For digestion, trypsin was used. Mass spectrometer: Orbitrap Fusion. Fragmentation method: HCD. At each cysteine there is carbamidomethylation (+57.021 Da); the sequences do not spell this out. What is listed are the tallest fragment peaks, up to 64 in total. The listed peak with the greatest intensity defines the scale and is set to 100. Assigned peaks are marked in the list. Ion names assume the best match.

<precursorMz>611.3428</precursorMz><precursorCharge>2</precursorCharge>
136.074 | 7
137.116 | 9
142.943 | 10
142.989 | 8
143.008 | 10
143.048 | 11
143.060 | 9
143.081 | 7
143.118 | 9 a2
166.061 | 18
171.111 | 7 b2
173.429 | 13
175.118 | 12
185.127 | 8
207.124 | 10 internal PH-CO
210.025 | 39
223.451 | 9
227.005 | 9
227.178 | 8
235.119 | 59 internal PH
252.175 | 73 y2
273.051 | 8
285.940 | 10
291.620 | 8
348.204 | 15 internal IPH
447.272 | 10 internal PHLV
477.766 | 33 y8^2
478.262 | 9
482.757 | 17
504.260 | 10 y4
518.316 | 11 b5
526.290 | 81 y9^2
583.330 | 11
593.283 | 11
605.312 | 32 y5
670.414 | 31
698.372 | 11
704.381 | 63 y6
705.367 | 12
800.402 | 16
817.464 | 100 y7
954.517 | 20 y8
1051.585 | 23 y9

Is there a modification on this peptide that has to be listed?
Yes, record a heavy SILAC label on R11.

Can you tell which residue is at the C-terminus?
Arginine, R.

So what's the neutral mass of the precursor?
Evaluating 2 × (m/z − 1.00728) gives 1220.671 Da.

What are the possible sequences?
- GIPHLVTHDAR[+6.0201] (0.99)

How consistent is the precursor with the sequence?
The error is -0.9 ppm relative to the theoretical m/z of 611.3433.

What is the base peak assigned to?
Assignment for m/z 817.464: y7, i.e. the last 7 residues (LVTHDAR), charge 1+.

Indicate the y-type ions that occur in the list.
y2, y4, y5, y6, y7, y8 and y9.

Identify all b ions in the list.
b2 and b5.